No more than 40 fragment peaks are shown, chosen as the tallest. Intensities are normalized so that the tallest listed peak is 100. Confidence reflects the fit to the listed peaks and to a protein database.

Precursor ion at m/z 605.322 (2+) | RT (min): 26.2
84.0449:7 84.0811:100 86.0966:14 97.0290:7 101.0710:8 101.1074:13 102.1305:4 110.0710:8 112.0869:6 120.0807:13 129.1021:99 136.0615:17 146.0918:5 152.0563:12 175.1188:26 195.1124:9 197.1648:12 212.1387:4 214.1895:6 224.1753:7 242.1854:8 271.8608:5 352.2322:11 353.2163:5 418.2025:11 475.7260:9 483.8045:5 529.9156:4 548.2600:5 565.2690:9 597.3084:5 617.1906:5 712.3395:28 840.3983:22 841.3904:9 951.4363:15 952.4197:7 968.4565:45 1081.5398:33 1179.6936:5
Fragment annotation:
ion	m/z
y(1) +R	175.1188
y(3) +NE	418.2025
y(4) +F	565.2690
y(5) +F	712.3395
y(6) +Q	840.3983
y(7) +Q	968.4565
y(8) +L	1081.5398
b(2) +KL	242.1854
y(7)-NH3	951.4363
y(7)-H2O^2+	475.7260
b(2)-H2O	224.1753
b(3)-H2O	352.2322
b(3)-NH3	353.2163
a(1)	101.1074
a(2)	214.1895
imm. E-H2O	84.0449
imm. K-NH3	84.0811
imm. L/I	86.0966
imm. Q	101.0710
imm. R-NH3	112.0869
imm. F	120.0807
Possible identities:
#1 KLQQFFNER (confident, 99%)
Mods: none
Formula: C55H84N16O15
Monoisotopic mass: 1208.6302 Da
Cleavages seen: 7 of 8
Measured neutral mass: 1208.629 Da

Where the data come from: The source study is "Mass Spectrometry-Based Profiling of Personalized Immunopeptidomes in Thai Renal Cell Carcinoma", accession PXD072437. The biological material was derived from Homo sapiens. The sample: material: kidney tumour tissue; clinical group: renal cell carcinoma; extract: HLA class I immunopeptides (W6/32 immunoprecipitation); fraction: 2. No protease was added before measurement. Tandem mass spectra were obtained on Q Exactive HF.